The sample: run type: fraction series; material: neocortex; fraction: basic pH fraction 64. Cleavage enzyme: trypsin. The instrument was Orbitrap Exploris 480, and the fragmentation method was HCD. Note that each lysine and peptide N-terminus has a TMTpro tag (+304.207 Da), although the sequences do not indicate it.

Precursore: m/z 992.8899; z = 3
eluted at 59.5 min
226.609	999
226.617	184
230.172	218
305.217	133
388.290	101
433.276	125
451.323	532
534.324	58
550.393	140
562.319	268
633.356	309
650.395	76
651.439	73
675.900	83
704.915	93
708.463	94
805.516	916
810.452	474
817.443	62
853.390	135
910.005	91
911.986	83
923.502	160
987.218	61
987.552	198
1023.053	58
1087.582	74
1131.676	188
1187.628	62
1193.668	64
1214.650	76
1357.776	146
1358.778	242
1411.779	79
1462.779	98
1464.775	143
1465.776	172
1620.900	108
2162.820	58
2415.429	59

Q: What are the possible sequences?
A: QEAPSTKGPDPEPTQPGTVK (high, 99%)

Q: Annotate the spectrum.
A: 451.323 = y1 | 550.393 = y2 | 651.439 = y3 | 708.463 = y4 | 805.516 = y5 | 1131.676 = y8 | 1357.776 = y10 | 433.276 = b1 | 562.319 = b2 | 633.356 = b3 | 817.443 = b5 | 675.900 = b7++ | 810.452 = b10++ | 923.502 = b12++ | 534.324 = a2 | 987.218 = precursor-NH3+++ | 305.217 = tag ion | 987.552 = precursor-NH3+++ M+1

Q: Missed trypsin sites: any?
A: 1, C-terminal to K7.

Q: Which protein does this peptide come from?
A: Neural cell adhesion molecule 1 (Ncam1, P13595), residues 975 to 994.

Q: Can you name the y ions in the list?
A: y1, y2, y3, y4, y5, y8 and y10.

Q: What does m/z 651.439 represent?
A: The ion at m/z 651.439 is y3, corresponding to the last 3 residues (TVK), charge 1+.